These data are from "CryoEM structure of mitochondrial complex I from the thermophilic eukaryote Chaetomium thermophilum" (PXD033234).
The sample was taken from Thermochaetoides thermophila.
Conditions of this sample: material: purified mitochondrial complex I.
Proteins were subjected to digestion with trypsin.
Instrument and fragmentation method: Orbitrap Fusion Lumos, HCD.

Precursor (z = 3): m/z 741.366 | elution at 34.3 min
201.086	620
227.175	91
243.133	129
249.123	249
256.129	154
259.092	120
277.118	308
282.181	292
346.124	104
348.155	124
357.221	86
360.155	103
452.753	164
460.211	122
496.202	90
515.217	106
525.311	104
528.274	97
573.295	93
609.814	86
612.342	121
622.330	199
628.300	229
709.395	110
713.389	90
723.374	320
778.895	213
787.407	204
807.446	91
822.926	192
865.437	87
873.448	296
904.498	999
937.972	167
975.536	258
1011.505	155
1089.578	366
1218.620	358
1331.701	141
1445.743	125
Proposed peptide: AEFETAQNLENAPGKFNSVR
Conf.: firm
PTMs: none | Intensity explained: 72% | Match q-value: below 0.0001 | Neutral mass: 2221.076 Da | Order not fixed by the main ion series: A1-E2, G14-K15, F16-R20
Annotation: 622.330: y5, 807.446: y7, 904.498: y8, 452.753: y8^2, 975.536: y9, 1089.578: y10, 1218.620: y11, 609.814: y11^2, 1331.701: y12, 1445.743: y13, 723.374: y13^2, 787.407: y14^2, 822.926: y15^2, 873.448: y16^2, 937.972: y17^2, 1011.505: y18^2, 201.086: b2, 348.155: b3, 778.895: y14-NH3^2, 243.133: internal LE, 249.123: internal EF-CO, 277.118: internal EF